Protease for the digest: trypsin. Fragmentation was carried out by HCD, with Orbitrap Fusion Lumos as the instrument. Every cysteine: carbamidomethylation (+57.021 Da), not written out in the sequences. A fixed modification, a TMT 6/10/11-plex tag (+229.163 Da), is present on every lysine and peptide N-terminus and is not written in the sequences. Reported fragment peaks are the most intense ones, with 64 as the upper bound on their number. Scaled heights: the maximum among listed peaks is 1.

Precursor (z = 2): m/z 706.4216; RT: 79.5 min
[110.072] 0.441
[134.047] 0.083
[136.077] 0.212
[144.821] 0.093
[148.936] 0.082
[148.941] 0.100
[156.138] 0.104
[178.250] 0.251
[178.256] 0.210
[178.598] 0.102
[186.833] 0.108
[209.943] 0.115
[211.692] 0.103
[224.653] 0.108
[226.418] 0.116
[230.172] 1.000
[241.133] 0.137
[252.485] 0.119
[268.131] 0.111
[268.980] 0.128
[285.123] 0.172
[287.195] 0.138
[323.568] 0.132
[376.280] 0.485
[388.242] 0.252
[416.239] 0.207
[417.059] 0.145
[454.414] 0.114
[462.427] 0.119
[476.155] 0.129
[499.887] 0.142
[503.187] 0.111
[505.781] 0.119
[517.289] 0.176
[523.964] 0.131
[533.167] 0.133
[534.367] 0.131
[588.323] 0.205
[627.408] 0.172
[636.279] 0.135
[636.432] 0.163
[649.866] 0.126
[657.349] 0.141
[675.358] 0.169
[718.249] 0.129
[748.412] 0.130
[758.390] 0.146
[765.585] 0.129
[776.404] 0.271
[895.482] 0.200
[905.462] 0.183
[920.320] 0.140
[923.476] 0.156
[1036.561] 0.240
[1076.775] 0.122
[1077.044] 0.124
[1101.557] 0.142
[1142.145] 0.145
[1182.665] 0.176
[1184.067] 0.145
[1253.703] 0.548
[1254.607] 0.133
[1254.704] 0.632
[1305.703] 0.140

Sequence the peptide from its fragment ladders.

The neutral mass calculated from the precursor m/z 706.4216 and charge 2+ is 1410.829 Da.

b ladder from the N-terminus, baseline proton = 1.007:
b1 287.195: +286.188 = G with the terminal +229.16
b2 416.239: +129.044 = E
b3 517.289: +101.050 = T
b4 588.323: +71.034 = A
b5 675.358: +87.035 = S
b6 776.404: +101.046 = T
b7 923.476: +147.072 = F
b8 1036.561: +113.085 = L/I
From the final b ion to the whole peptide (MH+ minus water): 357.26 = K(+229.16)

Matched peptide: GETASTFLK. Calculated mass: 1410.812 Da. Caveat: nothing in these steps tells L from I.

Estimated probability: 99%
Peak assignments:
m/z 376.280: y1
m/z 636.432: y3
m/z 287.195: b1
m/z 416.239: b2
m/z 517.289: b3
m/z 588.323: b4
m/z 675.358: b5
m/z 776.404: b6
m/z 923.476: b7
m/z 1036.561: b8
m/z 657.349: b5-H2O
m/z 758.390: b6-H2O
m/z 905.462: b7-H2O
m/z 388.242: a2
m/z 748.412: a6
m/z 895.482: a7
m/z 230.172: tag ion